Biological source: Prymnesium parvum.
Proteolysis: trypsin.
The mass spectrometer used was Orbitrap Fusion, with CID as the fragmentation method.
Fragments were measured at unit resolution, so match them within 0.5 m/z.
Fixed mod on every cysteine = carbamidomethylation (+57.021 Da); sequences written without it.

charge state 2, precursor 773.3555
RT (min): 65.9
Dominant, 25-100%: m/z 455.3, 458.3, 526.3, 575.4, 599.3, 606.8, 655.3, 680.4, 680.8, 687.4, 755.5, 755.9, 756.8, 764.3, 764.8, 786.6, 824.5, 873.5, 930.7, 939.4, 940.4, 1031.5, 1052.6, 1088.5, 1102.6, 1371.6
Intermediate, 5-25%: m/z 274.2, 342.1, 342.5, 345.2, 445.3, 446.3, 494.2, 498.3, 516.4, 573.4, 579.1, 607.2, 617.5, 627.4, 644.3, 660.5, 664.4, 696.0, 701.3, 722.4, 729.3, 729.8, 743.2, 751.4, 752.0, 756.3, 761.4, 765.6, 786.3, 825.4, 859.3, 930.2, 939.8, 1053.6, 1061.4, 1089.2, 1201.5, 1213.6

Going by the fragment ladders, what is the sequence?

With a charge of 2+, the precursor at m/z 773.3555 amounts to 1544.696 Da as a neutral molecule.

The y ladder begins at 19.018 (water plus a proton) and is read from the C-terminus:
y2 274.2: +255.2 = possibly R + V
y3 345.2: +71.0 = A
y4 458.3: +113.1 = L/I
y5 573.4: +115.1 = D
y6 687.4: +114.0 = N
y7 824.5: +137.1 = H
y8 939.4: +114.9 = D
y9 1052.6: +113.2 = L/I
Step from the last y ion to MH+: 493.1 = unidentified residues

b series, read from the N-terminus, beginning at a proton (1.007):
b ion 494.2: +493.2 = unidentified residues
b ion 607.2: +113.0 = L/I
b ion 722.4: +115.2 = D
b ion 859.3: +136.9 = H
b ion 1088.5: +229.2 = possibly D + N, or K/Q + T
b ion 1201.5: +113.0 = L/I
b ion 1371.6: +170.1 = possibly A + V, or G + L/I
From: last b ion; to: whole peptide (MH+ - H2O); difference: 156.1 = R

The complement of y 274.2 lies 99.1 from b 1371.6: V

That gives <493.2>LDHNDLAVR; these steps do not settle the rest. Read L as L or I.

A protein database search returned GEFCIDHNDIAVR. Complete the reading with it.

GEFC(cam) accounts for the 493.2 gap (calc. 493.163).
Peptide mass: 1544.704 Da (calculated).

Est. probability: 99%
Fragment annotation:
y2 274.2
y3 345.2
y4 458.3
y5 573.4
y6 687.4
y7 824.5
y8 939.4
y9 1052.6
y10^2+ 606.8
y11^2+ 680.4
b4 494.2
b5 607.2
b6 722.4
b7 859.3
b9 1088.5
b10 1201.5
b12 1371.6
precursor-H2O^2+ 764.3
y7 isotope 825.4
y9 isotope 1053.6